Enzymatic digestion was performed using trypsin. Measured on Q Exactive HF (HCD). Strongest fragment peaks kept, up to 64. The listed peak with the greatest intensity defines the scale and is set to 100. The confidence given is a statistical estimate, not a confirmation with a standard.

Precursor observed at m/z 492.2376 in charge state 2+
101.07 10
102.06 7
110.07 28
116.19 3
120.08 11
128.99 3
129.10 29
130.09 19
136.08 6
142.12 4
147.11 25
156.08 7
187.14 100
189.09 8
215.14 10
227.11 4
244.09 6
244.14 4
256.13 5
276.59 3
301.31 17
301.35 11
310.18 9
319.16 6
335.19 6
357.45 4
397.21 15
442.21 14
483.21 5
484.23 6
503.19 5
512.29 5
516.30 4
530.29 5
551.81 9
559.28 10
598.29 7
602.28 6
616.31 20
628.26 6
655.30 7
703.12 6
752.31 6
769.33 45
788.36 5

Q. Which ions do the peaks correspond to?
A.
- y1, 147.11
- y2, 310.18
- y3, 397.21
- y5, 655.30
- y6, 769.33
- b2, 215.14
- y1-H2O, 129.10
- y1-NH3, 130.09
- y6-NH3, 752.31
- a2, 187.14
- internal NE, 244.09
- E immonium, 102.06
- Y immonium, 136.08

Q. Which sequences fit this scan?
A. {"TLNEESYK": 0.99}

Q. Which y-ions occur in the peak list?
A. y1, y2, y3, y5 and y6.